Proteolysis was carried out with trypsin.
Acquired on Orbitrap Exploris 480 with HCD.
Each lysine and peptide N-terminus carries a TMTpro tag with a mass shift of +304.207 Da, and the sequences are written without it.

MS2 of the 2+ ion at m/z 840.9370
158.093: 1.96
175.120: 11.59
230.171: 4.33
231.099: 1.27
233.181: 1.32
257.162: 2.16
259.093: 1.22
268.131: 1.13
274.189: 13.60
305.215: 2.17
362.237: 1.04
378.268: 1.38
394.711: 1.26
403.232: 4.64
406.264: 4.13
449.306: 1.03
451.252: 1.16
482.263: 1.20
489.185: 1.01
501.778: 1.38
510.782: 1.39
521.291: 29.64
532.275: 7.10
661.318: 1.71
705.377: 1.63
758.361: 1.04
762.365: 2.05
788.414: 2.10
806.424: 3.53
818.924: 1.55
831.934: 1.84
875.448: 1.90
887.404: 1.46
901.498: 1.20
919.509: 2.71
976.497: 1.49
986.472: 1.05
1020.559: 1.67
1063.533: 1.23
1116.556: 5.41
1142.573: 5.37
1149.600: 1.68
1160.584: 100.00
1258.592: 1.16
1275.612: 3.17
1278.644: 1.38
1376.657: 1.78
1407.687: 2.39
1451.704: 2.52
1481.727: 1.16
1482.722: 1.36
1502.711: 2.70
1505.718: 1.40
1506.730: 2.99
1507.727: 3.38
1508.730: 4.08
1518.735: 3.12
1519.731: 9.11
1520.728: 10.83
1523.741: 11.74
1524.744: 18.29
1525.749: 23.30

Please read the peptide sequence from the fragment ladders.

Neutral precursor mass: 1679.859 Da, from m/z 840.9370 at charge 2+.

Here is the y series, read from the C-terminus and starting from water plus a proton (19.018):
y1 175.120: +156.102 = R
y2 274.189: +99.069 = V
y3 403.232: +129.043 = E
y4 532.275: +129.043 = E
y5 661.318: +129.043 = E
y6 762.365: +101.047 = T
y7 875.448: +113.083 = L/I
y8 976.497: +101.049 = T
y9 1063.533: +87.036 = S
y10 1160.584: +97.051 = P
y11 1275.612: +115.028 = D
From the last y ion up to MH+: 405.25 = T with the terminal +304.21

Start at 1.007 (a proton) and follow the b series from the N-terminus:
b1 406.264: +405.257 = T with the terminal +304.21
b2 521.291: +115.027 = D
b4 705.377: +184.086 = a gap that could be P + S
b5 806.424: +101.047 = T
b6 919.509: +113.085 = L/I
b7 1020.559: +101.050 = T
b8 1149.600: +129.041 = E
b9 1278.644: +129.044 = E
b10 1407.687: +129.043 = E
Final b -> MH+ less water: 255.17 = a gap that could be R + V

The spectrum is assigned to TDPSTLTEEEVR, calculated mass 1679.854 Da. The ladders do not distinguish L from I.

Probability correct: 99%
Peak labels: 175.120 -> y1; 274.189 -> y2; 403.232 -> y3; 532.275 -> y4; 661.318 -> y5; 762.365 -> y6; 875.448 -> y7; 976.497 -> y8; 1063.533 -> y9; 1160.584 -> y10; 1275.612 -> y11; 406.264 -> b1; 521.291 -> b2; 705.377 -> b4; 806.424 -> b5; 919.509 -> b6; 1020.559 -> b7; 1149.600 -> b8; 1278.644 -> b9; 1407.687 -> b10; 158.093 -> y1-NH3; 257.162 -> y2-NH3; 1142.573 -> y10-H2O; 1258.592 -> y11-NH3; 788.414 -> b5-H2O; 901.498 -> b6-H2O; 378.268 -> a1; 831.934 -> p-H2O²⁺; 231.099 -> internal TE; 259.093 -> internal EE; 489.185 -> internal TEEE; 305.215 -> tag ion